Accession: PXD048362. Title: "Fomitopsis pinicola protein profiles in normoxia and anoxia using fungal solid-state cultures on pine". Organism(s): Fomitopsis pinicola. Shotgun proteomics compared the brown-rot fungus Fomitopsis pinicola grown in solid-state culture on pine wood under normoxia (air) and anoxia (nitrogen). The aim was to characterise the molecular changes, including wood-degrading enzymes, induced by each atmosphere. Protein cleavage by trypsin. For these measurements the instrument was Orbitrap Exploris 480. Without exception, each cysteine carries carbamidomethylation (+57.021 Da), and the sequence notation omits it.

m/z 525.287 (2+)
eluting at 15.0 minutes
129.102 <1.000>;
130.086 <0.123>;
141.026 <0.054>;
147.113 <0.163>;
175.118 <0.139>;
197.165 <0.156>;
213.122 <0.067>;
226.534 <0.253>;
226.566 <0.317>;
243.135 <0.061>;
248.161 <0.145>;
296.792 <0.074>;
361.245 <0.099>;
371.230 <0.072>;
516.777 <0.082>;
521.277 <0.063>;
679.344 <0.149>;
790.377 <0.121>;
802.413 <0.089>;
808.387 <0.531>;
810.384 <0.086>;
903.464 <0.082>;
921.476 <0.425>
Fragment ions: y1+ +K at 147.113, y2+ +T at 248.161, y3+ +L at 361.245, y4+ +C at 521.277, y6+ +GT at 679.344, y7+ +E at 808.387, y8+ +L at 921.476, b3+ +KLE at 371.230, b7+ at 802.413, b8+ +T at 903.464, y1-H2O+ at 129.102, y1-NH3+ at 130.086, y7-H2O+ at 790.377, precursor-NH3++ at 516.777, internal LE at 243.135
Sequences that fit:
- KLEGTCLTK 0.99
PTMs: only the fixed ones; Formula: C44H80N12O15S; Theoretical neutral mass: 1048.5587 Da; Matched intensity: 74%; Bonds covered: 7 of 8; Residues the ladder does not order: G4-T5